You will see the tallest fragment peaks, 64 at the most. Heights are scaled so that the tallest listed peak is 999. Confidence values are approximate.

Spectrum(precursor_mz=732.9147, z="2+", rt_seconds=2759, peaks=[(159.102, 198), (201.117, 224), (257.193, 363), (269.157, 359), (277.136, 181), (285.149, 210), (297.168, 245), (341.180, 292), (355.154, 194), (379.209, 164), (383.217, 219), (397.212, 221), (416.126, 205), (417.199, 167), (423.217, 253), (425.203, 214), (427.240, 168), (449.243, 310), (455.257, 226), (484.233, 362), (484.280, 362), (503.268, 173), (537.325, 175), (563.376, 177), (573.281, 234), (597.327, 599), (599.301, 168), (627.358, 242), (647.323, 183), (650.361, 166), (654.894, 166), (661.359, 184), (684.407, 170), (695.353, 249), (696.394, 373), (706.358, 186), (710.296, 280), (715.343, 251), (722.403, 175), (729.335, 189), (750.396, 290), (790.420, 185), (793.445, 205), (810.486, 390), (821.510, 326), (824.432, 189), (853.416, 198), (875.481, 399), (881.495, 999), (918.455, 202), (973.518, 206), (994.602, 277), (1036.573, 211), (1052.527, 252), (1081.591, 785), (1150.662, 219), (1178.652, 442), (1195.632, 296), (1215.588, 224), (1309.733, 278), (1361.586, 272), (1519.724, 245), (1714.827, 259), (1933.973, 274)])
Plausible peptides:
- GVLNSLANVLSQHL	secure
Mods: none
Molecular formula: C64H109N19O20
Precursor mass error: +3.6 ppm
Share of listed intensity explained: 28%
Cleavages seen: 8 of 13
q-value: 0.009
Protein match: HLA class II histocompatibility antigen, DM beta chain (HLA-DMB, P28068)
Position in protein: 67-80
Taxon: Homo sapiens
Order not fixed by the main ion series: G1-L3, S5-L6, A7-N8, H13-L14
Interpreted peaks: y2 269.157; ANV internal 285.149; y3-18 379.209; y3 397.212; y4 484.233; y5 597.327; y6 696.394; y8 881.495; y10 1081.591; b12-18 1178.652; y11 1195.632

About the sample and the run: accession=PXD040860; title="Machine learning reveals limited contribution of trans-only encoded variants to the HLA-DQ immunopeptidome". Organism: Homo sapiens. No protease digestion was performed before the peptides were measured. What were the spectra measured on? TripleTOF 5600.